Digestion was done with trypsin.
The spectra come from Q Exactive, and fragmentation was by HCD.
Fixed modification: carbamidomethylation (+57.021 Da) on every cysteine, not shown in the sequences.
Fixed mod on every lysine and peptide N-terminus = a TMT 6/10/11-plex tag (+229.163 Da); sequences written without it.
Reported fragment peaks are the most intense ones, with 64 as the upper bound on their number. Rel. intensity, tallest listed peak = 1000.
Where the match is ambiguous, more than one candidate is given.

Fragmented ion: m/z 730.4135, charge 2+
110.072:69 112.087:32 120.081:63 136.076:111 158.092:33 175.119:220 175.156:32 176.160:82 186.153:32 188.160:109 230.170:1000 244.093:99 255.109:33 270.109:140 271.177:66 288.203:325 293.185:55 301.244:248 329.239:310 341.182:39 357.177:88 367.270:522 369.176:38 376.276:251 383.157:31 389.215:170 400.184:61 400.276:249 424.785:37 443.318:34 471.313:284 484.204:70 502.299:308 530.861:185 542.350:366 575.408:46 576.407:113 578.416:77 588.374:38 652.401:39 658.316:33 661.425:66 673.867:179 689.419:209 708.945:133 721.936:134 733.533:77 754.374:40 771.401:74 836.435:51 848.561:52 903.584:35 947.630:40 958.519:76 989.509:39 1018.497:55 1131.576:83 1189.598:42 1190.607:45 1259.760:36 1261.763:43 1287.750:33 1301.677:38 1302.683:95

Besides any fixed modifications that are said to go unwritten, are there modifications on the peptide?
No, nothing to report.

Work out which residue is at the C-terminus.
Leucine or isoleucine, L/I.

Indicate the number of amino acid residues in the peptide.
Residue count: 12.

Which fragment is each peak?
288.20 y2 +RL | 502.30 y4 +VD | 771.40 y7 +PGD | 989.51 y9 +AF | 1131.58 y11 +AA | 329.24 b1 +V | 400.28 b2 +A | 471.31 b3 +A | 542.35 b4 +A | 689.42 b5 +F | 958.52 b8 +PGD | 271.18 y2-NH3 | 754.37 y7-NH3 | 301.24 a1 | 443.32 a3 | 661.43 a5 | 270.11 internal PGD | 369.18 internal PGDV | 484.20 internal PGDVD | 112.09 imm(R-NH3) | 120.08 imm(F) | 230.17 cleaved tag

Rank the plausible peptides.
VAAAFPGDVDRL - firm

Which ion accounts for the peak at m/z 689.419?
Ion: b5. m/z: 689.419. Corresponds to the first 5 residues (VAAAF), charge 1+.